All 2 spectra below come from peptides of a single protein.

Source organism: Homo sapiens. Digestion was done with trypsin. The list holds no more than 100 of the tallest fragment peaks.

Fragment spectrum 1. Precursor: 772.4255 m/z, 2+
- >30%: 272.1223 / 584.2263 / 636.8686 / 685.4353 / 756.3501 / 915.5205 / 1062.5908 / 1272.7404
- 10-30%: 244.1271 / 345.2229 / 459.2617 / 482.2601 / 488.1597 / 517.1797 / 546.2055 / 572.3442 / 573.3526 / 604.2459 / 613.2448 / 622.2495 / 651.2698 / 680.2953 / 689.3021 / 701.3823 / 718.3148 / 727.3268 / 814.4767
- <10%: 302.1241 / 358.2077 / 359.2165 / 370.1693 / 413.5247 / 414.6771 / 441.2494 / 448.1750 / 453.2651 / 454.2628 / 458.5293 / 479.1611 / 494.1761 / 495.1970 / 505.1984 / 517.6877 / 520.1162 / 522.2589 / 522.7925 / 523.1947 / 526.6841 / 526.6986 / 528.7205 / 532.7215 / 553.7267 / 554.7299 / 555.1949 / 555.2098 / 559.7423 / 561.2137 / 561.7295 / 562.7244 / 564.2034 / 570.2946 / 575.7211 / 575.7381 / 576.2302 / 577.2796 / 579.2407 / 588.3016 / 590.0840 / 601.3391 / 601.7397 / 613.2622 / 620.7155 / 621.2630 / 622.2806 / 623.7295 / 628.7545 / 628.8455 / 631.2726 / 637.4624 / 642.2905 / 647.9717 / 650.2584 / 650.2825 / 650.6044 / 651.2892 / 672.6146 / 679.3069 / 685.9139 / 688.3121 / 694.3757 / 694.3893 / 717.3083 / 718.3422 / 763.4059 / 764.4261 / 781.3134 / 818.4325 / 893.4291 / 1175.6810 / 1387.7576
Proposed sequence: [Carbamidomethyl]-VDPLFTELLNGIR
Confidence: good
Fragment assignments: 244.1271: a2; 272.1223: b2; 345.2229: y3; 454.2628: a4; 459.2617: y4; 482.2601: b4; 522.7925: y9-H2O 2+; 572.3442: y5; 588.3016: internal-PLFTE; 636.8686: y11 2+; 685.4353: y6; 694.3893: y12 2+; 701.3823: internal-PLFTEL; 814.4767: y7; 915.5205: y8; 1062.5908: y9; 1175.6810: y10; 1272.7404: y11; 1387.7576: y12

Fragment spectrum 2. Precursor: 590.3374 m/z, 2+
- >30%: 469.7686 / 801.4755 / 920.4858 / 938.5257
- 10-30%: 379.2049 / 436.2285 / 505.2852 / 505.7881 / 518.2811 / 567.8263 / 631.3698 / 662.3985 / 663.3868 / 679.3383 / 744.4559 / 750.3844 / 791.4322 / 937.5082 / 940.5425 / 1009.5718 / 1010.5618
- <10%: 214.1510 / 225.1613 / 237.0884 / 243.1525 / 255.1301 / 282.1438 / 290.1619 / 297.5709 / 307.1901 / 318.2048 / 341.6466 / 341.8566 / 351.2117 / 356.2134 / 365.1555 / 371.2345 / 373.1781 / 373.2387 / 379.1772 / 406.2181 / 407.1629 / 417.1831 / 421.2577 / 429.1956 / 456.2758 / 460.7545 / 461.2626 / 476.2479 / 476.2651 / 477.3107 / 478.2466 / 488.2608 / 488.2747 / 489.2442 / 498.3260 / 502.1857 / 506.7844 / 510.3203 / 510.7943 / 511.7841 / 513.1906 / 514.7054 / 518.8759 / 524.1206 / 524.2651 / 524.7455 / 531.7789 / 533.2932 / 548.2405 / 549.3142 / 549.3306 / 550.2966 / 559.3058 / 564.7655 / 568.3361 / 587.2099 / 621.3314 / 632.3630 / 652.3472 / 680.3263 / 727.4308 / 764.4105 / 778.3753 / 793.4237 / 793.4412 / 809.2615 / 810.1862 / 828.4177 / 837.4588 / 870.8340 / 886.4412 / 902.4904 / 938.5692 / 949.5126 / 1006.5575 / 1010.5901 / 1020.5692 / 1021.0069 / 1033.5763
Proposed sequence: [Carbamidomethyl]-LAHGLLEELK
Confidence: good
Fragment assignments: 214.1510: a2; 351.2117: a3; 371.2345: y3-H2O; 379.2049: b3; 421.2577: internal-HGLL; 436.2285: b4; 460.7545: b8 2+; 461.2626: y8-NH3 2+; 469.7686: y8 2+; 505.2852: y9 2+; 518.2811: y4; 549.3142: b5; 631.3698: y5; 662.3985: b6; 727.4308: y6-NH3; 744.4559: y6; 791.4322: b7; 801.4755: y7; 902.4904: b8-H2O; 920.4858: b8; 938.5257: y8; 1009.5718: y9; 1033.5763: b9

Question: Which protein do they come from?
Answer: Stalled ribosome sensor GCN1 (GCN1, Q92616).